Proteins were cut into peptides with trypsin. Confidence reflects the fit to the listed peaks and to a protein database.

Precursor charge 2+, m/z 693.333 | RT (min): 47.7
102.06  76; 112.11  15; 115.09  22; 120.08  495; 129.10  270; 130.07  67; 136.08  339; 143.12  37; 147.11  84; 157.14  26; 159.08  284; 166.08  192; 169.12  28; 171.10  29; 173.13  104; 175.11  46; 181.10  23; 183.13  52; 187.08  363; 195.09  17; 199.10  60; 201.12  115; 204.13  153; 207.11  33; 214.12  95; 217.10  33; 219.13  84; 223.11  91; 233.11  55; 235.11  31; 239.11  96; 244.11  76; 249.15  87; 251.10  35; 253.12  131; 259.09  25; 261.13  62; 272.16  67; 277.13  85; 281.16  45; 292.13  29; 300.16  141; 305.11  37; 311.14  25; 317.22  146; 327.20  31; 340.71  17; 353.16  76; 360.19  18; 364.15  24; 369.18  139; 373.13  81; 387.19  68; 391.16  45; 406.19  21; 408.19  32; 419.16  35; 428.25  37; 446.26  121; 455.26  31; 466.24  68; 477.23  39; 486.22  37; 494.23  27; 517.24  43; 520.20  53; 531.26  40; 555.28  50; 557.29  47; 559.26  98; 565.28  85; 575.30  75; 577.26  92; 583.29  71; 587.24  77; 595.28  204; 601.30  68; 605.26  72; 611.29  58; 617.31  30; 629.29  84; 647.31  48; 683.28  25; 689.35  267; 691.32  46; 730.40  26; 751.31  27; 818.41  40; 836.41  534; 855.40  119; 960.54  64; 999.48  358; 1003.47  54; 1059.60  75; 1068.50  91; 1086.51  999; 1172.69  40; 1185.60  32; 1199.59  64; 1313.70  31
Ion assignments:
- y1, 147.11
- y2, 204.13
- y3, 317.22
- y4, 446.26
- y5, 575.30
- y6, 689.35
- y7, 836.41
- y8, 999.48
- y9, 1086.51
- y10, 1199.59
- b3, 300.16
- b4, 387.19
- y1-18, 129.10
- y4-18, 428.25
- y5-18, 557.29
- y7-18, 818.41
- y9-18, 1068.50
- b4-18, 369.18
- a2, 159.08
- a3, 272.16
- int IS, 201.12
- int SY-28, 223.11
- int SY, 251.10
- int EE, 259.09
- int YF, 311.14
- int NEE, 373.13
- int FNE, 391.16
- int NEEL, 486.22
- int FNEE, 520.20
- immonium E, 102.06
- immonium F, 120.08
- immonium Y, 136.08
Match: DAISYFNEELGK
ID confidence: very high
Mods: none
Theoretical neutral mass: 1384.6511 Da
Explained intensity: 57%
Backbone bonds with an ion: 10 of 11
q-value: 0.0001
Neutral mass: 1384.651 Da
Order not fixed by the main ion series: D1-A2